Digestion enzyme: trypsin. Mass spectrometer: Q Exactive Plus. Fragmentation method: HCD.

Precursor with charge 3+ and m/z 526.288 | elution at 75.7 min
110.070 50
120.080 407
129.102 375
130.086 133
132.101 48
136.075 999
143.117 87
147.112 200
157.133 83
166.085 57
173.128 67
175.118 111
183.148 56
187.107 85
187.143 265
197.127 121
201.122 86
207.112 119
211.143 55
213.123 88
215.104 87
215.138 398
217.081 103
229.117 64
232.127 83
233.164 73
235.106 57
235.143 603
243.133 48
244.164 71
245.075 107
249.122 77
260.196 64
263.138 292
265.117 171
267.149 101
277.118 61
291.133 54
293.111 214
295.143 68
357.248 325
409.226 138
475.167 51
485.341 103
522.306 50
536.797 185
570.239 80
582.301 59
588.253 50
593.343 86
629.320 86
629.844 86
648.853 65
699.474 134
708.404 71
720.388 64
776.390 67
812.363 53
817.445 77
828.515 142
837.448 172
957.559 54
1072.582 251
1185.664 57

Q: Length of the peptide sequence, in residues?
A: The peptide has 13 residues.

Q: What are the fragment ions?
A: 147.11 (y1), 260.20 (y2), 357.25 (y3), 485.34 (y4), 699.47 (y6), 828.52 (y7), 957.56 (y8), 1072.58 (y9), 536.80 (y9²⁺), 1185.66 (y10), 593.34 (y10²⁺), 263.14 (b2), 129.10 (y1-H2O), 130.09 (y1-NH3), 648.85 (y11-H2O²⁺), 235.14 (a2), 183.15 (PL-CO internal), 187.14 (TL-CO internal), 197.13 (TL-H2O internal), 201.12 (LD-CO internal), 211.14 (PL internal), 215.14 (TL internal), 217.08 (DE-CO internal), 229.12 (LD internal), 243.13 (EL internal), 245.08 (DE internal), 265.12 (YE-CO internal), 293.11 (YE internal), 475.17 (DEET internal), 136.08 (Imm-Y)

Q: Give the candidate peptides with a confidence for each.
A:
#1 VYELDEETLKPLK - 99%

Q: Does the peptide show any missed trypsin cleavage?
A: Missed cleavages: none.

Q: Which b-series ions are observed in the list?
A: b2.

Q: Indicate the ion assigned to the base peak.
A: The signal at m/z 136.075 is annotated Imm-Y: the immonium ion of tyrosine.